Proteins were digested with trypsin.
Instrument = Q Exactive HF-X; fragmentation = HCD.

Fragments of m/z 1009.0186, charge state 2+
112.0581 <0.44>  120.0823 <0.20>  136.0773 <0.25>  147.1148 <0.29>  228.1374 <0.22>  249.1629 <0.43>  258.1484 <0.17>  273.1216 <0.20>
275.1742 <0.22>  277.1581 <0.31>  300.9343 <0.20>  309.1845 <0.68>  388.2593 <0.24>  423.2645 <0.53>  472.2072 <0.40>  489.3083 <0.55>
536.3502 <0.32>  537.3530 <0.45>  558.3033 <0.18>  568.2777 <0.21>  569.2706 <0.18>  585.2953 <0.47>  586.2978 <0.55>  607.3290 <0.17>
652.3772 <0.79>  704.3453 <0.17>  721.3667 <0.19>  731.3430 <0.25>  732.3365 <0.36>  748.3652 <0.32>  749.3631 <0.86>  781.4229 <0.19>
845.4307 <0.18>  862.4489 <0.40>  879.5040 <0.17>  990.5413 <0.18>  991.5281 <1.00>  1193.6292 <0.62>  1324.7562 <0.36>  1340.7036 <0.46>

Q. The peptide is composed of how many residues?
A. It has 17 residues.

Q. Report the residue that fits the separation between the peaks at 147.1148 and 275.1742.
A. Subtraction gives 128.0594, which matches the residue mass of glutamine (Q) (128.0586).

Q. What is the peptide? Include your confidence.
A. IYSGQQFGEQNIYTLQK
Posterior probability: 99%
Also possible: none

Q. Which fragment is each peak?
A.
147.1148 → y(1)
275.1742 → y(2)
388.2593 → y(3)
489.3083 → y(4)
652.3772 → y(5)
879.5040 → y(7)
1193.6292 → y(10)
1340.7036 → y(11)
277.1581 → b(2)
258.1484 → y(2)-NH3
990.5413 → y(8)-NH3
249.1629 → a(2)
273.1216 → int SGQ
120.0823 → Imm-F
136.0773 → Imm-Y